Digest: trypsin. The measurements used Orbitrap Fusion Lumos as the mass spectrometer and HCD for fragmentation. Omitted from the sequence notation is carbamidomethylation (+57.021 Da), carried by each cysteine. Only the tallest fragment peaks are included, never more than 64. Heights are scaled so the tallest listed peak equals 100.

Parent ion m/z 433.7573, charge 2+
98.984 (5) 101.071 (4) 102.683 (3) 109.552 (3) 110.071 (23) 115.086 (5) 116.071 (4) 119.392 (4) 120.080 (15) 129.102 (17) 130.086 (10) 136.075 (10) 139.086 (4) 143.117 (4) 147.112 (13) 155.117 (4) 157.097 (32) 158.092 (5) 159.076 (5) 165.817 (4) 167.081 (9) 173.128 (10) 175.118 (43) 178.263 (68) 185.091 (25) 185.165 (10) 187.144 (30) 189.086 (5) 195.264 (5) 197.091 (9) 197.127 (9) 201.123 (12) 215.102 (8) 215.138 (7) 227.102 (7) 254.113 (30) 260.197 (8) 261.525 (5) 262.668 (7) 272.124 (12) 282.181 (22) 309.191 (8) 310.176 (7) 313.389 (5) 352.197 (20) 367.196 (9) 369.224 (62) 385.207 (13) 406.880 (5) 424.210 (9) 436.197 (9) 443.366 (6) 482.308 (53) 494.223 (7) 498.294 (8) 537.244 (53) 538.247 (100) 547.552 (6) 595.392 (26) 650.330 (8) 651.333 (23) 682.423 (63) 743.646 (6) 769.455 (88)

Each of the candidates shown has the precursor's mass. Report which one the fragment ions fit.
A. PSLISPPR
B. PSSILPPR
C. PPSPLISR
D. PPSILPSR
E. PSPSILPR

Select B (PSSILPPR).

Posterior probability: 99%
Fragment matches: a2 = 157.097, y1-NH3 = 158.092, b2-H2O = 167.081, internal SI-CO = 173.128, y1 = 175.118, b2 = 185.091, internal SI = 201.123, b3-H2O = 254.113, b3 = 272.124, y3-NH3 = 352.197, b4-H2O = 367.196, y3 = 369.224, b4 = 385.207, y4 = 482.308, b5 = 498.294, y5 = 595.392, y6 = 682.423, y7 = 769.455